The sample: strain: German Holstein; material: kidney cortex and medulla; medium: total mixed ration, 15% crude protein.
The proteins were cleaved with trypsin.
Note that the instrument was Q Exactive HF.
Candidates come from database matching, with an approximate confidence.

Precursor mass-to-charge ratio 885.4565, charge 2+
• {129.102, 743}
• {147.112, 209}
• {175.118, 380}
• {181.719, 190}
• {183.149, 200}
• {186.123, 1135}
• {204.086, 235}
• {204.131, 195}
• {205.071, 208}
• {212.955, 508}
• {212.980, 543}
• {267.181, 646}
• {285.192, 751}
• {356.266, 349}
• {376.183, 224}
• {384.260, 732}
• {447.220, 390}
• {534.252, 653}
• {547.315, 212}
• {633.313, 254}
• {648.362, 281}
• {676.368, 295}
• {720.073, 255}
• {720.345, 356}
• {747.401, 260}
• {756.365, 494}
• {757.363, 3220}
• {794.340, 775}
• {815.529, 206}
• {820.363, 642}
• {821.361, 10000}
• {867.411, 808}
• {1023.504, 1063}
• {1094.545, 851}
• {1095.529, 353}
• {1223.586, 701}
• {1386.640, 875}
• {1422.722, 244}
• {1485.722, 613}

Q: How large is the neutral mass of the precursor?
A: 1768.898 Da [(m/z − 1.00728) × 2].

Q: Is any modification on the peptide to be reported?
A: No reportable modification.

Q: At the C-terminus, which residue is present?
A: Lysine, i.e. K.

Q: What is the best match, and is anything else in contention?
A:
1. GKVVYEAGVFSVSAGDGK 99%

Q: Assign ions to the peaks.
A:
129.102 y1-H2O
147.112 y1
186.123 b2
204.131 y2
267.181 b3-H2O
285.192 b3
356.266 a4
376.183 y4
384.260 b4
447.220 y5
534.252 y6
547.315 b5
633.313 y7
676.368 b6
720.345 y8
747.401 b7
867.411 y9
1023.504 y11
1094.545 y12
1223.586 y13
1386.640 y14
1485.722 y15